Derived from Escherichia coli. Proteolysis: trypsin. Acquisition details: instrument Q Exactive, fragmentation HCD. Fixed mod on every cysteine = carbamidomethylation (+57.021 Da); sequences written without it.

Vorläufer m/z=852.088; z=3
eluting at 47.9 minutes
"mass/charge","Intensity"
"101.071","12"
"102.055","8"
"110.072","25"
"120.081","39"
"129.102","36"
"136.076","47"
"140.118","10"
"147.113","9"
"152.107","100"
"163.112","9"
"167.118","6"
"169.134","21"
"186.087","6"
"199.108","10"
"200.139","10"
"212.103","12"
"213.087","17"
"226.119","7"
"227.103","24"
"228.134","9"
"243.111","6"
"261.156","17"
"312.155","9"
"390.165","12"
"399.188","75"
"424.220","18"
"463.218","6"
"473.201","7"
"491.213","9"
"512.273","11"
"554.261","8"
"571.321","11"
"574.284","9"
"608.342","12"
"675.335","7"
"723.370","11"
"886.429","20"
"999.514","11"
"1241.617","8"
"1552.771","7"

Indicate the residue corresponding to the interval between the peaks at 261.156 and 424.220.
The difference is 163.064, which corresponds to tyrosine (Y), residue mass 163.063.

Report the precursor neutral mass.
Evaluating 3 × (m/z − 1.00728) gives 2553.242 Da.

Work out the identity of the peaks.
399.188 [b3+]; 136.076 [Imm-Y]; 129.102 [y1-H2O+]; 886.429 [y7+]; 424.220 [y3+]; 261.156 [y2+]; 390.165 [internal PEY]; 101.071 [Imm-Q]; 608.342 [y5+]; 512.273 [b4+]; 999.514 [y8+]; 723.370 [y6+]; 147.113 [y1+]; 312.155 [internal PDV]; 491.213 [internal PEYT]; 102.055 [Imm-E]; 1241.617 [y10+]; 554.261 [internal PDVNQ]; 1552.771 [y13+]; 463.218 [internal LYDA]

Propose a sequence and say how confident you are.
- SDK(+68.03)LPEYTPDVNQLYDALYNK (0.90)

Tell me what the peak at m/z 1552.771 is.
The ion y13+ gives the peak at m/z 1552.771; it corresponds to the last 13 residues (PDVNQLYDALYNK), charge 1+.

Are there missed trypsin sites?
The peptide contains none.

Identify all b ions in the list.
b3 and b4.